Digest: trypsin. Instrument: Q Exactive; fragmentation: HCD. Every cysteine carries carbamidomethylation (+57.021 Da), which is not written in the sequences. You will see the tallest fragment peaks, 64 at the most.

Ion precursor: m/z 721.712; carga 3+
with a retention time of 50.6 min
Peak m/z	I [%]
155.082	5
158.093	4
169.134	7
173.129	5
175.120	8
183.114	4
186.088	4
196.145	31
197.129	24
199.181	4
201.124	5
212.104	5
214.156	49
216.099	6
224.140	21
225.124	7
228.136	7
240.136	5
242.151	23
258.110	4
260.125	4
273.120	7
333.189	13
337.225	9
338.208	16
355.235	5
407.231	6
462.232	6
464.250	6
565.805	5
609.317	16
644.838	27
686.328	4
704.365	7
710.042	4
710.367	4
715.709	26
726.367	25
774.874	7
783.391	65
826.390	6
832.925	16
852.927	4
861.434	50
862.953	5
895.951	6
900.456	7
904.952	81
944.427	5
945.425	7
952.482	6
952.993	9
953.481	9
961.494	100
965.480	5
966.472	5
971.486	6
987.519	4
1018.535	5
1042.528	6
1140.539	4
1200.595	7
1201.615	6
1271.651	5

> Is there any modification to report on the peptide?
None.

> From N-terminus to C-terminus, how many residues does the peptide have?
21 residues in total.

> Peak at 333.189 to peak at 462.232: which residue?
Delta = 129.043; match: glutamate (E) (residue mass 129.043).

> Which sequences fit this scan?
QILSGVNYASAAAGIREETGR
Certainty: 99%

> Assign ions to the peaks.
  158.093 y1-NH3
  173.129 int(LS-CO)
  175.120 y1
  183.114 int(LS-H2O)
  201.124 int(LS)
  214.156 a2
  224.140 b2-H2O
  225.124 b2-NH3
  242.151 b2
  333.189 y3
  337.225 b3-H2O
  338.208 b3-NH3
  355.235 b3
  462.232 y4
  565.805 y11++
  609.317 y12++
  644.838 y13++
  715.709 parent-H2O+++
  726.367 y14++
  774.874 y15-NH3++
  783.391 y15++
  832.925 y16++
  852.927 y17-NH3++
  861.434 y17++
  895.951 y18-H2O++
  900.456 y8-NH3
  904.952 y18++
  952.482 y19-H2O++
  961.494 y19++
  971.486 y9-NH3
  1042.528 y10-NH3
  1200.595 y12-NH3

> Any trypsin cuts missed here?
Yes; the enzyme missed 1, after R16.

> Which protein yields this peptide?
GDSL esterase/lipase At1g29670 (At1g29670, Q9C7N4, Arabidopsis thaliana), residues 101 to 121; it is shared, with other genes numbering 2.